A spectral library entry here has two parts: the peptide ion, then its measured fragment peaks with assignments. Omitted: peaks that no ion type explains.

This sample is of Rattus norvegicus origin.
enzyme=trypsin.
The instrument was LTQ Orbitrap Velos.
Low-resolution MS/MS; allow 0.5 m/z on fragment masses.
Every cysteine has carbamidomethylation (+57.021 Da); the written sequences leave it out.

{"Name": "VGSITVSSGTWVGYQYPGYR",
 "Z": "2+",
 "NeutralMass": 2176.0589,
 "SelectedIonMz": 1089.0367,
 "peak_mz": [492.26, 493.32, 539.46, 655.32, 656.37, 695.43, 713.41, 770.52, 783.38, 784.44, 871.51, 946.58, 947.60, 1003.52, 1004.52, 1039.55, 1057.67, 1058.70, 1075.73, 1102.62, 1103.61, 1156.69, 1157.60, 1174.70, 1175.73, 1213.72, 1231.71, 1288.76, 1289.67, 1376.72, 1377.76, 1389.69, 1390.62, 1394.83, 1446.53, 1447.69, 1504.61, 1522.57, 1523.55, 1533.57, 1534.52],
 "int": [634, 63, 58, 377, 54, 42, 37, 35, 308, 72, 69, 142, 35, 999, 394, 171, 165, 61, 63, 440, 180, 212, 88, 237, 89, 60, 46, 312, 136, 95, 35, 129, 75, 37, 228, 150, 125, 149, 64, 211, 118],
 "label": ["y4", "y4 M+1", "b6-18", "y5", "y5 M+1", "y11^2", "b8-18", "b9-18", "y6", "y6 M+1", "b10-18", "y7", "y7 M+1", "y8", "y8 M+1", "y19^2", "b11-18", "b11-18 M+1", "b11", "y9", "y9 M+1", "b12-18", "b12-18 M+1", "b12", "b12 M+1", "b13-18", "b13", "y10", "y10 M+1", "b14-18", "b14-18 M+1", "y11", "y11 M+1", "b14", "y12", "y12 M+1", "b15-18", "b15", "b15 M+1", "y13", "y13 M+1"]}
Confidence in the match: very high, 99%